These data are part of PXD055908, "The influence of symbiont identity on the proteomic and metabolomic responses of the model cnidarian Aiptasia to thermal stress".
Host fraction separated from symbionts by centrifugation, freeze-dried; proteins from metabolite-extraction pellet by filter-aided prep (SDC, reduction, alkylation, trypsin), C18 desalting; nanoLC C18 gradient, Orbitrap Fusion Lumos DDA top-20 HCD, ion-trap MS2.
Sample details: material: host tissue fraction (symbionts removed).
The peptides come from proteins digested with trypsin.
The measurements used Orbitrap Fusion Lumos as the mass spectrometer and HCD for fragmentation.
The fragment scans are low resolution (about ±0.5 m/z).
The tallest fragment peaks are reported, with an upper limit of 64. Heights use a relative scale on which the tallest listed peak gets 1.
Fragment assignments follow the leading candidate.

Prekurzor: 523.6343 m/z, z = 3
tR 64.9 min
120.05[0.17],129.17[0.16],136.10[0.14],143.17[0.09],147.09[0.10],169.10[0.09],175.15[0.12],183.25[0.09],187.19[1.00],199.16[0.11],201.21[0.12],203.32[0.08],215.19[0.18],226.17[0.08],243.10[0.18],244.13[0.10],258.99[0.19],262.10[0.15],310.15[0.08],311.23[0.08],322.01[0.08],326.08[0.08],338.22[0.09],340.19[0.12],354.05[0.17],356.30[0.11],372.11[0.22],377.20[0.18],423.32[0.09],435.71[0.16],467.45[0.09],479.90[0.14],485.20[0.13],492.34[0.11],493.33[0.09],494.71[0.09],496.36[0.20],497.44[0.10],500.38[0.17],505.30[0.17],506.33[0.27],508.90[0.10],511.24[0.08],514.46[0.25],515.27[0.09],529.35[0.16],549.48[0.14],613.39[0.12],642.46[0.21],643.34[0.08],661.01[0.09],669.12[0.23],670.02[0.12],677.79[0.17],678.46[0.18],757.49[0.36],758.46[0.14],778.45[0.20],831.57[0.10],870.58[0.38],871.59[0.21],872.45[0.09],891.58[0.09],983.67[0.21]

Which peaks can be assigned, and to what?
y1 +K at 147.09, y4 +ERP at 529.35, y5 +I at 642.46, y6 +D at 757.49, y7 +L at 870.58, y7^2+ at 435.71, y8 +L at 983.67, y8^2+ at 492.34, y10^2+ +EL at 613.39, b2 +TL at 215.19, y1-H2O at 129.17, y2-H2O at 226.17, y4-H2O at 511.24, a2 at 187.19, y5 iso1 at 643.34, y6 iso1 at 758.46, y7 iso1 at 871.59

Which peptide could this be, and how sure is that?
TLEELLLDIERPK
ID confidence: 0.99
Competing matches: -

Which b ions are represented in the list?
b2.

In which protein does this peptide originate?
Dystrophin (A0A913YBN7), residues 603 to 615.